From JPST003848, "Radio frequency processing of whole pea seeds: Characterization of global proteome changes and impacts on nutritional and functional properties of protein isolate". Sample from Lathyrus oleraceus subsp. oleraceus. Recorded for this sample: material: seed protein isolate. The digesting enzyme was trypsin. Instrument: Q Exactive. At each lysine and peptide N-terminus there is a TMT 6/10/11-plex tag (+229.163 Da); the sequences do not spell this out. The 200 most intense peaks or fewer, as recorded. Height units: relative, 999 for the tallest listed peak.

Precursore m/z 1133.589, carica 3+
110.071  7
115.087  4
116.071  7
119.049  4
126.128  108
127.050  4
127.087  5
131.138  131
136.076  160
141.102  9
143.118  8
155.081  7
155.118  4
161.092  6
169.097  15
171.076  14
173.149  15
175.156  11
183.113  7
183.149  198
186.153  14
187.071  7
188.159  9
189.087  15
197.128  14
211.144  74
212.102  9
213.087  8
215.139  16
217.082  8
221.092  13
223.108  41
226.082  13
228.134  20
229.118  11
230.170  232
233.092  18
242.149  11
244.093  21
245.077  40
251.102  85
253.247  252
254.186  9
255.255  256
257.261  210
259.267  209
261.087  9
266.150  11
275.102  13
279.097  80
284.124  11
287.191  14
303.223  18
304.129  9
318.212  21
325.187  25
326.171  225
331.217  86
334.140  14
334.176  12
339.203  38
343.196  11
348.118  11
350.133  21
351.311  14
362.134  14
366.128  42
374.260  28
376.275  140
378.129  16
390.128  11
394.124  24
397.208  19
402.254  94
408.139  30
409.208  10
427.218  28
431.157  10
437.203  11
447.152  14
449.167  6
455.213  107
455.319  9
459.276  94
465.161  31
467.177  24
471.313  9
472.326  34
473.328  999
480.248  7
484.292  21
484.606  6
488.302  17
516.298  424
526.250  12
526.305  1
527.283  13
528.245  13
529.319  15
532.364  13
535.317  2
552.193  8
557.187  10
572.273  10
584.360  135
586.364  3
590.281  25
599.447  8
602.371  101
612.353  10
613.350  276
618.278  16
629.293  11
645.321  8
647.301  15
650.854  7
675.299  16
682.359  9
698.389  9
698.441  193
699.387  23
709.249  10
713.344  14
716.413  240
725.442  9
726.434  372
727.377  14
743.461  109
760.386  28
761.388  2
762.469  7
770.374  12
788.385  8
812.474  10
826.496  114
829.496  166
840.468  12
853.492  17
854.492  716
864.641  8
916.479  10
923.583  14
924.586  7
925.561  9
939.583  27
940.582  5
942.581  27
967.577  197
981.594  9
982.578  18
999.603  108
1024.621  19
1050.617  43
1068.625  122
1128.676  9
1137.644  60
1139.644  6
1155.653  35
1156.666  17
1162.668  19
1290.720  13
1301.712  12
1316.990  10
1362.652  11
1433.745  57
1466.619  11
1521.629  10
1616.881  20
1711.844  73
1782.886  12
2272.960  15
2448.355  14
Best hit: TAGGPLQITSYDYDAPIDEYGLLNEPK (confidence 0.99)
Bond coverage: 21 of 26 | Protein match: Beta-galactosidase (KIW84_071897, A0A9D4VLY0) | Protein positions: 310-336 | Species: Pisum sativum | Measured neutral mass: 3397.745 Da
Peak identities: 473.328 y2, 854.492 b7, 516.298 b4, 726.434 b6, 613.350 b5, 716.413 y4, 230.170 intact tag, 326.171 int PID, 183.149 int PL-CO, 967.577 b8, 698.441 a6, 829.496 y5, 136.076 immonium Y, 376.275 y1, 584.360 y3-H2O, 131.138 tag reporter, 1068.625 b9, 826.496 a7, 126.128 tag reporter, 999.603 y7, 455.213 int PIDE, 602.371 y3, 402.254 b2, 459.276 b3, 331.217 b1, 251.102 int SY, 279.097 int YD, 211.144 int PL, 1711.844 b14, 1137.644 b10-H2O, 1433.745 b12, 1050.617 b9-H2O, 366.128 int SYD, 223.108 int SY-CO, 245.077 int DE, 339.203 int PLQ, 1155.653 b10, 465.161 int DYDA, 408.139 int DEY, 374.260 a2, 942.581 y6, 939.583 a8, 325.187 int GGPL, 467.177 int TSYD, 394.124 int DYD, 699.387 y4-NH3, 244.093 int NE, 350.133 int YDA, 228.134 int LN, 1616.881 y12, 397.208 int DAPI, 1162.668 y8, 982.578 y7-NH3, 303.223 a1, 233.092 int SY-H2O, 488.302 a4, 1156.666 b10 iso1, 618.278 int PIDEY, 675.299 int PIDEYG, 215.139 int IT, 189.087 int TS, 169.097 int AP, 197.128 int IT-H2O, 171.076 int TS-H2O, 226.082 int NE-H2O, 221.092 int YG, 1782.886 b15, 334.176 int YGL, 242.149 int LQ, 284.124 int DAP, 348.118 int SYD-H2O, 390.128 int DEY-H2O, 343.196 int QIT, 229.118 int ID, 557.187 int YDYD, 812.474 y5-NH3, 212.102 int GGP, 925.561 y6-NH3, 455.319 y2-H2O, 981.594 y7-H2O, 141.102 int AP-CO, 217.082 int DE-CO, 187.071 int DA, 155.081 int GP, 161.092 int TS-CO, 940.582 a8 iso1, 127.087 int GP-CO